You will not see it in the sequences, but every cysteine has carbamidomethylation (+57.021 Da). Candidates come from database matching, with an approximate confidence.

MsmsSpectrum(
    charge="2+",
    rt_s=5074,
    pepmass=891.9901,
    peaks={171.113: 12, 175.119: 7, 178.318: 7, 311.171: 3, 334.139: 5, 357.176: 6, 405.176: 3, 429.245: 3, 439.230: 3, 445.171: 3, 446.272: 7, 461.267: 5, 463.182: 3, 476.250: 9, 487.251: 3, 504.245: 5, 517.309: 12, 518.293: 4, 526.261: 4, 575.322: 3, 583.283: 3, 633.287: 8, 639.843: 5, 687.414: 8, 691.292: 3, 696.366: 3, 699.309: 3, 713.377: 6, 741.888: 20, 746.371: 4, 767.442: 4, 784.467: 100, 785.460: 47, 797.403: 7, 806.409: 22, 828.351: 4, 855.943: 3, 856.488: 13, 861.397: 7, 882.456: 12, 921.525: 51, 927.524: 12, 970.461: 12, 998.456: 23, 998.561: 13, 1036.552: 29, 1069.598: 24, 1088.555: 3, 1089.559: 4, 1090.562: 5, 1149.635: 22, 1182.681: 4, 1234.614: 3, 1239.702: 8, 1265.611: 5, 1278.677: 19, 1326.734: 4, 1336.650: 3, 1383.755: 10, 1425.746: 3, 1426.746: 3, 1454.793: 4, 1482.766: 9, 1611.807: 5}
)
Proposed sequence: GLSAAGSGIAAAAPGIGNSIK
How sure: favoured
Alternative assignments: GLSAAGSGIAAAAPGIGNSLK [outside chance]
These differ only by I and L, which have the same mass.
Precursor neutral mass: 1781.966 Da
Identified fragments for the first candidate:
171.11: b2
311.17: b4-H2O
439.23: b6-H2O
461.27: y4
518.29: y5
526.26: b7-H2O
583.28: b8-H2O
696.37: b9-H2O
767.44: y8-H2O
856.49: y9
927.52: y10
998.56: y11
1069.60: y12
1182.68: y13
1239.70: y14
1326.73: y15
1383.76: y16
1454.79: y17

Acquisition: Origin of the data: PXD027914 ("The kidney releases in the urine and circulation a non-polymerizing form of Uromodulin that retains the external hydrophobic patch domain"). Proteolysis was carried out with trypsin. Fragmented using HCD.